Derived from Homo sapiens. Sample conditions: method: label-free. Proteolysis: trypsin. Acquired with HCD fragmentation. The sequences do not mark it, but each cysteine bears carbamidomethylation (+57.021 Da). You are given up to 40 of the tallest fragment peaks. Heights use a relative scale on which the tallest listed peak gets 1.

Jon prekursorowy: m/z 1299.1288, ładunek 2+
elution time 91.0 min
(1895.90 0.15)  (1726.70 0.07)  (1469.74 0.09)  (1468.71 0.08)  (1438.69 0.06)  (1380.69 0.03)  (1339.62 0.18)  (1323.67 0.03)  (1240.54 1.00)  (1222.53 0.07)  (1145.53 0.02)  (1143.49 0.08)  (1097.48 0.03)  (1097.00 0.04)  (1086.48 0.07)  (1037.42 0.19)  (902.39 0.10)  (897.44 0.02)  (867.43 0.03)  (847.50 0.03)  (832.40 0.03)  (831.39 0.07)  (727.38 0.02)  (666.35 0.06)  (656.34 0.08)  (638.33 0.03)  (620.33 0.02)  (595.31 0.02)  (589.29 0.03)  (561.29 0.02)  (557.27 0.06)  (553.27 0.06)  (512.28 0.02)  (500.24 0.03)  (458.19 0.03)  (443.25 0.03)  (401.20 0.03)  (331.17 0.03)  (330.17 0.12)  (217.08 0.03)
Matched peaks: 217.08 -> b2, 330.17 -> b3, 443.25 -> b4, 512.28 -> b5-H2O, 557.27 -> internal PSSWV, 656.34 -> internal PSSWVV, 902.39 -> y8, 1086.48 -> y10, 1143.49 -> y11, 1222.53 -> y12-H2O, 1240.54 -> y12, 1339.62 -> y13, 1438.69 -> y14, 1895.90 -> y18
Possible sequences:
1) SEIISTAPSSWVVPGPSPNEENN(deam)GK | 60%
2) SEIISTAPSSWVVPGPSPN(deam)EENNGK | 15%
3) SEIISTAPSSWVVPGPSPNEEN(deam)NGK | 15%
Organism: Homo sapiens
Neutral mass: 2596.243 Da